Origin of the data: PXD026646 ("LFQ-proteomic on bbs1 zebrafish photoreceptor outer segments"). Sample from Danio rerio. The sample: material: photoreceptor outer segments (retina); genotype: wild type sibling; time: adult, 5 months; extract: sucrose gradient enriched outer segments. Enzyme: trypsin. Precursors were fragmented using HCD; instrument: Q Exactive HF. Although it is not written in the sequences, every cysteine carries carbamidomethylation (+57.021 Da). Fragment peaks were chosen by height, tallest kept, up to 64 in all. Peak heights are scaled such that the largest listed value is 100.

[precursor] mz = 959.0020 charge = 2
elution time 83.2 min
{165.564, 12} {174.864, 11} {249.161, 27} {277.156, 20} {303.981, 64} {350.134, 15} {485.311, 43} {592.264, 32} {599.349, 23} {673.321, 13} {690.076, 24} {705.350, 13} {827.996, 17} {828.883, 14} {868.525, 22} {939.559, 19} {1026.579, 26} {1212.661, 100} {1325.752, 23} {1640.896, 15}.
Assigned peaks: 1212.661 -> y12; 485.311 -> y4; 592.264 -> b5; 249.161 -> a2; 1026.579 -> y10; 599.349 -> y5; 1325.752 -> y13; 868.525 -> y8; 277.156 -> b2; 939.559 -> y9; 705.350 -> b6
Best match: YIEDAIGESAGLVNPLQK 90%
Mods: none
Elemental formula: C85H137N21O29
Calculated monoisotopic mass: 1915.9891 Da
Explained intensity: 65%
Backbone bonds with an ion: 8 of 17
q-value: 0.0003
Protein: Vesicular glutamate transporter 1 (slc17a7a, A3QK31)
Organism: Danio rerio
Order not fixed by the main ion series: Y1-I2, E3-A5, G7-E8, G11-V13, P15-K18